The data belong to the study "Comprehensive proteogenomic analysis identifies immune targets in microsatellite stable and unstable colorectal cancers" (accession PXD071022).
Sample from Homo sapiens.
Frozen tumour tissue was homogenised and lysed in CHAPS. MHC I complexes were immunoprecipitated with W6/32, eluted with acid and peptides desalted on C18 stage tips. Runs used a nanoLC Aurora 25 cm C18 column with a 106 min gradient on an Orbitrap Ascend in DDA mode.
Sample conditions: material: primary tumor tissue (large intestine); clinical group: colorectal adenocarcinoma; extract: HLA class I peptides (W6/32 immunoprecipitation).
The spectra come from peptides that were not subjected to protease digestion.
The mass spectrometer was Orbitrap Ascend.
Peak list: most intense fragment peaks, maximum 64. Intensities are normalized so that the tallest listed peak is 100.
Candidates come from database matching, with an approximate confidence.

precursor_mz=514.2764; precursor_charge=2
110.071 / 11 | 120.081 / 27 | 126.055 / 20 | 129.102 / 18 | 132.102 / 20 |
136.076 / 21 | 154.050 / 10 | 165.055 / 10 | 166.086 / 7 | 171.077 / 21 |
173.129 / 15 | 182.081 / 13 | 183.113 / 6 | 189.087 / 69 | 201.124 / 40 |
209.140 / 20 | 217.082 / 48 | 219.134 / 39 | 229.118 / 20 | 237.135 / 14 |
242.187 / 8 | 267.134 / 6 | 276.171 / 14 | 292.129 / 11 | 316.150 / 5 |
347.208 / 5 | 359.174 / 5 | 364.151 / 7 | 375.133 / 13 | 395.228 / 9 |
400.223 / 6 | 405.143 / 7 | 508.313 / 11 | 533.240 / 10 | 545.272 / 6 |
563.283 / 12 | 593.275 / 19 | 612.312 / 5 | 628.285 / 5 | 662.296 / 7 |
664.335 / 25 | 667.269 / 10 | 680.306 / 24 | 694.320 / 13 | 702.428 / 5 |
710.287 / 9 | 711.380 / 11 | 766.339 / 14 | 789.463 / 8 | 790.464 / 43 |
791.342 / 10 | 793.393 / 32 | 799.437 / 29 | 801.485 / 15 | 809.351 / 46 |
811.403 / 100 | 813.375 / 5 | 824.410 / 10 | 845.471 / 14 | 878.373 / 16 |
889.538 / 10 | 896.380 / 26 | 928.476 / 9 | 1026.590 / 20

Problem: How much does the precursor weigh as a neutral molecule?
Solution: Result 1026.538 Da; calc: (m/z − 1.00728) × 2.

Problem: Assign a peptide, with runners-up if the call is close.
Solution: VEYQIKTF, almost certain

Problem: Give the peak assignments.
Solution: 120.08 is Imm-F; 136.08 is Imm-Y; 166.09 is y1; 201.12 is a2; 229.12 is b2; 267.13 is y2; 395.23 is y3; 400.22 is y6(2+); 508.31 is y4; 799.44 is y6; 928.48 is y7
Probable co-eluting peptide: SEFKAMDSI (2+, m/z 514.24): 132.10 is y1; 217.08 is b2; 219.13 is y2; 364.15 is b3; 563.28 is b5; 664.34 is y6; 694.32 is b6; 809.35 is b7; 811.40 is y7; 896.38 is b8